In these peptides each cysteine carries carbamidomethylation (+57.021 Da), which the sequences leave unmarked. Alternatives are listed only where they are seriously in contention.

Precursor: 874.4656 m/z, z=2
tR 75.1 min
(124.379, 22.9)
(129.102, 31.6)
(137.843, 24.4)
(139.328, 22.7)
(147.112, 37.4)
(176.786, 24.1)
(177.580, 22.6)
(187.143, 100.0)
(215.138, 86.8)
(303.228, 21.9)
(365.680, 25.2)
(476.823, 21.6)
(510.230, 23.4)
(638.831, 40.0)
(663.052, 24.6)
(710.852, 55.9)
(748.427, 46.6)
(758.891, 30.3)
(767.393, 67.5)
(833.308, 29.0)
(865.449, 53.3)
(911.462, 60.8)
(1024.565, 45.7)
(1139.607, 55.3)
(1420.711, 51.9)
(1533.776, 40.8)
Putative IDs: {"TILSGHDLYATGTTGLK": "90%"}
Chemical formula: C77H126N20O26; Calculated mass: 1746.9152 Da; Matched intensity: 70%; Bond coverage: 7 of 16; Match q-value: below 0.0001; Protein's organism: Bacillus atrophaeus; Measured neutral mass: 1746.917 Da; Order not fixed by the main ion series: T1-I2, S4-G5, L8-Y9, A10-L16
Labelled peaks:
  129.10 y1-H2O
  147.11 y1
  187.14 a2
  215.14 b2
  638.83 y12^2
  710.85 y14^2
  748.43 y8
  758.89 y15-NH3^2
  767.39 y15^2
  865.45 p-H2O^2
  1024.57 y10
  1139.61 y11
  1420.71 y14
  1533.78 y15

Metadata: The origin of the sample is Bacillus atrophaeus ATCC 9372. Conditions of this sample: strain: ATCC 9372; material: spores; extract: SDS-PAGE single band, trypsin digest. Enzymatic digestion was performed using trypsin. Instrument for these spectra: Q Exactive HF.